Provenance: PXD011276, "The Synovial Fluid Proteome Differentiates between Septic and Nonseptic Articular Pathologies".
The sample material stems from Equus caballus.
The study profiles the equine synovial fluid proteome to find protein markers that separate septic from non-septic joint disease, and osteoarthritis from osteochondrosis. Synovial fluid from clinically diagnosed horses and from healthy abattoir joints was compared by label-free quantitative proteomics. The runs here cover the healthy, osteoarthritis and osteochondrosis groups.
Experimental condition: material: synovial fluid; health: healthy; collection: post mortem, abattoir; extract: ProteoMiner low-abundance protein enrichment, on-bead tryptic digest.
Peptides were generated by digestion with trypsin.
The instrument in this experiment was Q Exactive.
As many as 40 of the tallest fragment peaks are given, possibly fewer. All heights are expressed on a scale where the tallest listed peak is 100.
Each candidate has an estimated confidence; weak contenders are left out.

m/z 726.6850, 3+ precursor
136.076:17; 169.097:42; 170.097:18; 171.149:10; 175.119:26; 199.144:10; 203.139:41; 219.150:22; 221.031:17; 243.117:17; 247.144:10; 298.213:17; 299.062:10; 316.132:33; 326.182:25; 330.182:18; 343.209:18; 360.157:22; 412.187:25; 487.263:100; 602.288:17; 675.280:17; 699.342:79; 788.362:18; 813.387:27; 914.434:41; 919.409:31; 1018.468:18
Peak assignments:
mz,ion
175.119,y1 +R
343.209,y3 +PA
487.263,y5 +GS
602.288,y6 +D
699.342,y7 +P
813.387,y8 +N
914.434,y9 +T
169.097,b2 +PA
316.132,b3 +M(ox)
675.280,b6 +PFD
788.362,b7 +L
919.409,b8 +M
1018.468,b9 +V
326.182,y3-NH3
219.150,int VF-CO
247.144,int VF
360.157,int PFD
Potential peptides:
#1 PAM(ox)PFDLMVFVTNPDGSPAR: fairly high, 90%
Precursor mass error: +2.1 ppm; Bonds covered: 13 of 19; Protein: Complement C3 (C3, A0A9L0RG95); Residues: 439-458; Taxon: Equus caballus; Measured neutral mass: 2177.033 Da